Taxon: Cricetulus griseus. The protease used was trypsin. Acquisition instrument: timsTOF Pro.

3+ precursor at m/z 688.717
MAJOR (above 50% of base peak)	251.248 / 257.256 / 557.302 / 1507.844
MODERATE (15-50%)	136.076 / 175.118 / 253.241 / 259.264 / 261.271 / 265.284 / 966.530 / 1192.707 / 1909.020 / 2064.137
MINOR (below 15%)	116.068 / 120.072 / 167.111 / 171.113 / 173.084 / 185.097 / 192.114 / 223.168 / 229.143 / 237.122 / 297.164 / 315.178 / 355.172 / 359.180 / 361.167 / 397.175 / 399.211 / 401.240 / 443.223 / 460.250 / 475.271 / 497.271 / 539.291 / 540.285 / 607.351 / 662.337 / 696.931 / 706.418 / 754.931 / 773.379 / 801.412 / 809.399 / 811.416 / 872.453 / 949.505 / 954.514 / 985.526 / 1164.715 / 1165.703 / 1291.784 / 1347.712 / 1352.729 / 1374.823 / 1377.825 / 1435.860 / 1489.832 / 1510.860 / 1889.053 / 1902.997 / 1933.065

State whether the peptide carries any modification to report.
Yes, it is modified: a TMTpro tag on the N-terminus.

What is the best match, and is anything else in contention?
{"[TMTpro]-YRVQDILVTDPPTSR": "99%"}

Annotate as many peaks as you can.
557.302 y5+
1507.844 b10+
2064.137 prec+
136.076 immonium Y
1192.707 b7+
966.530 b5+
175.118 y1+
540.285 y5-NH3+
1489.832 b10-H2O+
949.505 b5-NH3+
1291.784 b8+
1374.823 b9-H2O+
706.418 b3-NH3+
539.291 y5-H2O+
607.351 b2-NH3+
985.526 y9+
872.453 y8+
443.223 y4-NH3+
460.250 y4+
773.379 y7+
662.337 y12-H2O++

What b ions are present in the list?
b5, b7, b8 and b10.

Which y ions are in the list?
y1, y4, y5, y7, y8 and y9.

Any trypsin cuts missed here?
No cut occurred after R2, so the count is 1.

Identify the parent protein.
Neutral alpha-glucosidase AB (Ganab, A0A8C2MU62), residues 113 to 127 (other genes whose proteins hold it: 1).